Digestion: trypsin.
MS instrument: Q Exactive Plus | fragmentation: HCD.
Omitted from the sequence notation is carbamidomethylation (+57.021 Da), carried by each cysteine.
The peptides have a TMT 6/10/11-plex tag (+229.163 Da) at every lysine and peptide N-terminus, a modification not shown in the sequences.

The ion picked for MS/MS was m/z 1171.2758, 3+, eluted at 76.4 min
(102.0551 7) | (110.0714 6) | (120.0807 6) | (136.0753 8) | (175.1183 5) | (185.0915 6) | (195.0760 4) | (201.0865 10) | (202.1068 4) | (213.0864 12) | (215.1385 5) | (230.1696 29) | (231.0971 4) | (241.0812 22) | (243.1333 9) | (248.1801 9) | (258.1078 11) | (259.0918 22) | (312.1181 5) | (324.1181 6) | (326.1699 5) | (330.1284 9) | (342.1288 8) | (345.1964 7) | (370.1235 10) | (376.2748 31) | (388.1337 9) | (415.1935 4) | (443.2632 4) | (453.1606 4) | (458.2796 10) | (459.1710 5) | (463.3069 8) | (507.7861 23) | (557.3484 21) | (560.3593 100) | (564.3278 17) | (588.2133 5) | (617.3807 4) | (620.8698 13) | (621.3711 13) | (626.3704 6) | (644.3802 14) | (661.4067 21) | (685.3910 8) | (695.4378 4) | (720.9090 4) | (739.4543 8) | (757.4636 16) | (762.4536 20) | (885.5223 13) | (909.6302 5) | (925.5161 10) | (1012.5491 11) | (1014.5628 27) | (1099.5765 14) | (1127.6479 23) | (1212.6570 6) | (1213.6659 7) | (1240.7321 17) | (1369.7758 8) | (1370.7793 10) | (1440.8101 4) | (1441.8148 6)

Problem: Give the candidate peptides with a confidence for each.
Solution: DIVSIQELIEAEEEEETLLSSYTTPSK [firm, 99%]

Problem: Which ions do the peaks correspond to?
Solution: 560.3593 is y3 | 376.2748 is y1 | 230.1696 is cleaved tag | 1014.5628 is b7 | 1127.6479 is b8 | 241.0812 is int. EE-18 | 259.0918 is int. EE | 557.3484 is b3 | 661.4067 is y4 | 762.4536 is y5 | 1240.7321 is b9 | 757.4636 is b5 | 1099.5765 is y8 | 644.3802 is b4 | 885.5223 is b6 | 213.0864 is int. ET-18 | 258.1078 is int. QE | 1012.5491 is y7 | 458.2796 is b2 | 1370.7793 is b10 isotope | 925.5161 is y6 | 201.0865 is int. EA | 370.1235 is int. EEE-18 | 243.1333 is int. EL | 388.1337 is int. EEE | 330.1284 is int. EAE | 136.0753 is Imm-Y | 739.4543 is b5-18 | 463.3069 is y2 | 1369.7758 is b10 | 345.1964 is b1 | 102.0551 is Imm-E | 1213.6659 is y9 isotope | 626.3704 is b4-18 | 185.0915 is int. PS | 1441.8148 is b11 isotope | 1212.6570 is y9 | 215.1385 is int. TL | 459.1710 is int. EAEE | 312.1181 is int. EAE-18 | 231.0971 is int. ET | 1440.8101 is b11

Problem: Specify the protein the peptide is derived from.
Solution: DNA polymerase alpha subunit B (Pola2, P33611), residues 92 to 118.

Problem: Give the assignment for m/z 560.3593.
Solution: The signal at m/z 560.3593 is annotated y3: the last 3 residues (PSK), charge 1+.

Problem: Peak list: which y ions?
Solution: y1, y2, y3, y4, y5, y6, y7, y8 and y9.

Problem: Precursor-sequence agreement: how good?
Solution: The calculated m/z is 1171.2780, so the error is -1.9 ppm.